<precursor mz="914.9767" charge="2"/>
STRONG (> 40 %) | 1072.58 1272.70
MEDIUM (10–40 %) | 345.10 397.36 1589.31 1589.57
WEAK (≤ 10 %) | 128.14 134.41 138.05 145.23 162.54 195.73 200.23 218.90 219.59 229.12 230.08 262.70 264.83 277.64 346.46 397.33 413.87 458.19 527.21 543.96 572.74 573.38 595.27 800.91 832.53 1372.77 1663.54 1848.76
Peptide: DNDLVSLPAEIC(cam)LLTR
Certainty: 0.90
Elemental formula: C78H133N21O27S; Intensity explained: 59%; Protein: Ras suppressor protein 1 (A0A5K4FEG8); Measured neutral mass: 1827.939 Da; Stretches of unproven order: D1-N2, S6-L7, P8-R16
Peak assignments: 1072.58 is y9 | 1272.70 is y11 | 230.08 is b2 | 345.10 is b3 | 458.19 is b4 | 229.12 is int. DL

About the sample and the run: This sample is of Schistosoma mansoni origin. Conditions of this sample: material: esophageal fragment of adult worm; time: adult, 45 days after mouse infection. The proteins underwent trypsin digestion. Instrument for these spectra: Q Exactive HF.